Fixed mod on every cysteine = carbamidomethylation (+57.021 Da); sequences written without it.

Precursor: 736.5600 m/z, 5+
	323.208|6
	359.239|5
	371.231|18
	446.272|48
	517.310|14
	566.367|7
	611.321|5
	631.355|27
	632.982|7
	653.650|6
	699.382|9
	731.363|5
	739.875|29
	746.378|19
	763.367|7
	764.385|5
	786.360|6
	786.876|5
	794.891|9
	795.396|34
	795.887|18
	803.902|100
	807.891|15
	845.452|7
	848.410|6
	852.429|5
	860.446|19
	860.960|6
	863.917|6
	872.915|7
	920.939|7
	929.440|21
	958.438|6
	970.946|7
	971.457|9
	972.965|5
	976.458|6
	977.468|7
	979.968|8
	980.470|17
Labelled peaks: y_14^2+ 803.902; y_4 446.272; y_14-NH3^2+ 795.396; y_13^2+ 739.875; y_6 631.355; b_15^2+ 929.440; y_15^2+ 860.446; y_7 746.378; b_3 371.231; b_16^2+ isotope 980.470; b_13^2+ 807.891; y_5 517.310; b_16-NH3^2+ 971.457; y_14-H2O^2+ 794.891; b_16^2+ 979.968; y_8 845.452; b_15-NH3^2+ 920.939; b_16-H2O^2+ 970.946; b_12-H2O^2+ 763.367; b_16^3+ 653.650; b_14-NH3^2+ 863.917; y_3 359.239; y_13-NH3^2+ 731.363
Ranked matches: {"EKLQEEMLQREEAENTLQSFRQDVDNASLAR at M+1": "tentative", "EKLQEEMLQ(deam)REEAENTLQSFRQDVDNASLAR": "doubtful", "EKLQEEMLQREEAEN(deam)TLQSFRQDVDNASLAR": "doubtful", "EKLQ(deam)EEMLQREEAENTLQSFRQDVDNASLAR": "doubtful"}
Source protein: Vimentin (VIM, P08670) | Protein positions: 187-217 | Species: Homo sapiens | Precursor neutral mass: 3677.764 Da (M+1 peak)

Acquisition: Taxonomy: Homo sapiens. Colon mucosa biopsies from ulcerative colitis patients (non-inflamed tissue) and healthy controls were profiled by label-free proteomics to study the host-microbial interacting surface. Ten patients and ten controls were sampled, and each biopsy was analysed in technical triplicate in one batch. Sample details: material: colon mucosa biopsy (sigmoid); clinical group: healthy control; method: nanoLC C18, Q Exactive Plus, positive DDA, label-free. Digested with trypsin. Fragment ions were generated by HCD.